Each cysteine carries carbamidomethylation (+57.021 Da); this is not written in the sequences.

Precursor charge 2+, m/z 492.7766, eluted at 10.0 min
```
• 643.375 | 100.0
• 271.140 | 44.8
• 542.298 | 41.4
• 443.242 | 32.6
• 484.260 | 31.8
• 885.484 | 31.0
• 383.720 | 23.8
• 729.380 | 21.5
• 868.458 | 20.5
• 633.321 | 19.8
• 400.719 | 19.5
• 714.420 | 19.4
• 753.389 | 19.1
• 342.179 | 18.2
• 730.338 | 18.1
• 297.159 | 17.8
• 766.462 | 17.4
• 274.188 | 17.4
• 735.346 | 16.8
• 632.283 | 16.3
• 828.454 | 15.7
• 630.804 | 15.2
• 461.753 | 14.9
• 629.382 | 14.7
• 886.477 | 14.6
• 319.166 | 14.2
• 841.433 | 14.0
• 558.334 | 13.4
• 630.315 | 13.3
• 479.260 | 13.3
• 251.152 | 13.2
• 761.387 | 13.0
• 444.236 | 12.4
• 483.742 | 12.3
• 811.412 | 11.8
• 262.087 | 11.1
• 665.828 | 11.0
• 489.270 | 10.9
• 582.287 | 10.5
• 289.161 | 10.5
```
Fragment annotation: {"271.140": "b3", "319.166": "y3", "342.179": "b4", "443.242": "y9++", "484.260": "p-NH3++", "643.375": "y6", "714.420": "y7", "828.454": "y8", "868.458": "y9-NH3", "885.484": "y9"}
Possible sequences:
1. VGNAPVKGDK, probability 99%
Mods: none
Elemental formula: C42H73N13O14
Calculated monoisotopic mass: 983.5400 Da
Precursor error: -1.4 ppm
Explained intensity: 41%
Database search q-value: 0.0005

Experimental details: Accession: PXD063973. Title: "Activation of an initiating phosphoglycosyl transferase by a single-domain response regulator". Sampled organism(s): Myxococcus xanthus DK 1622. Recorded for this sample: strain: DK1622 background; material: cells. Cleavage enzyme: trypsin. The fragmentation method was HCD, and the measurements were made on Orbitrap Exploris 480.